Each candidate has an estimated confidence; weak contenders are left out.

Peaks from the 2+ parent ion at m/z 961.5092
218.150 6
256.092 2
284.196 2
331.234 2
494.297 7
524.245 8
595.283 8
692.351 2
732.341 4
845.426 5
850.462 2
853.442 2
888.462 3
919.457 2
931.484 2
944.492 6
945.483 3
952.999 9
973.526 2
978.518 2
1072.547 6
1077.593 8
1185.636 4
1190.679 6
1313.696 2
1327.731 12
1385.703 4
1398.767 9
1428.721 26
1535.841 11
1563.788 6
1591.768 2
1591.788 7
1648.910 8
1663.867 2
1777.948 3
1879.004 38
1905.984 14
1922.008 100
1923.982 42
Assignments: 218.150 -> y2; 331.234 -> y3; 494.297 -> y4; 888.462 -> b15++; 952.999 -> prec-NH3++; 1428.721 -> b12; 1563.788 -> a13; 1591.788 -> b13; 1922.008 -> prec
Rank 1: RNIELNLADNFQYLAK 90%
Chemical formula: C86H136N24O26
Monoisotopic mass: 1921.0058 Da
Mass error: -1.0 ppm
Intensity explained: 42%
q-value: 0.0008
Organism: Nematostella vectensis
Measured neutral mass: 1921.004 Da
Residues whose order the peaks leave open: R1-Q12

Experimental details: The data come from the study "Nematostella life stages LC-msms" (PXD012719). The origin of the sample is Nematostella vectensis. The digestion used trypsin. Instrument: Q Exactive. These are deconvoluted peaks, so an ion of higher charge, the precursor included, can appear at its 1+ m/z.